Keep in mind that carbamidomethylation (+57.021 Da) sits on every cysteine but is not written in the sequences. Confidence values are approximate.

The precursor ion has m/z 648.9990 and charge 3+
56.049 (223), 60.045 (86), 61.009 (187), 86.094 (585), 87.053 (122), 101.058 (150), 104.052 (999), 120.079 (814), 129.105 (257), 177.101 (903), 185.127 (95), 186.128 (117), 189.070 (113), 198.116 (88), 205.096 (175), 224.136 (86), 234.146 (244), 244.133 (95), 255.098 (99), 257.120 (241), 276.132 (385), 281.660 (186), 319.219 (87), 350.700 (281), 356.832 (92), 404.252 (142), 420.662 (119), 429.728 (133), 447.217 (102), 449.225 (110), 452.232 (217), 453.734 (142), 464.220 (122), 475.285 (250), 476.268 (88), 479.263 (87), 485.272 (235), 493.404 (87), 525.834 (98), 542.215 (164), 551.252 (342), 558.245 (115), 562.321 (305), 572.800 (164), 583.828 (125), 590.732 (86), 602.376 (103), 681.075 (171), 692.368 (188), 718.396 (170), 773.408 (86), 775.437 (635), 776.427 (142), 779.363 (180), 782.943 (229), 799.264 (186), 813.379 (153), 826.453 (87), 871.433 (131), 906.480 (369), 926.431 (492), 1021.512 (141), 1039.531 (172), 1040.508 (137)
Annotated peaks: y2 +SK 234.146, y4 +AV 404.252, y5 +A 475.285, y6 +S 562.321, y6++ 281.660, y8 +GV 718.396, y9 +G 775.437, y10 +M 906.480, y10++ 453.734, b2 +GF 205.096, b3 +A 276.132, b6 +GFA 551.252, b8 +ID 779.363, b9 +F 926.431, b10 +L 1039.531, y8-H2O++ 350.700, b10-H2O 1021.512, a2 177.101, int(AI) 185.127, imm. S 60.045, imm. L/I 86.094, imm. M 104.052, imm. F 120.079
Assignment: GFAGFAIDFLMGGVSAAVSK, probability 0.99
Mods: none | Chemical formula: C90H137N21O25S | Monoisotopic mass: 1943.9815 Da | Mass error: -3.3 ppm | Intensity explained: 59% | Protein match: ADP/ATP translocase (L484_015275, W9RQZ1) | Residues: 84-103 | Residues whose order the peaks leave open: G1-F2, G4-A6, I7-D8, G13-V14, A17-V18, S19-K20

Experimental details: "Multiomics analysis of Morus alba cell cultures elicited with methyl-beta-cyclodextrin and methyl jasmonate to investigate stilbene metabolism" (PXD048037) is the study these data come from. Sample origin: Morus alba. Conditions of this sample: material: suspension culture cells; extract: total protein, phenol extraction, tryptic digest; time: 24 h. Digest: trypsin. Acquisition: CID on 6550 iFunnel Q-TOF LC/MS.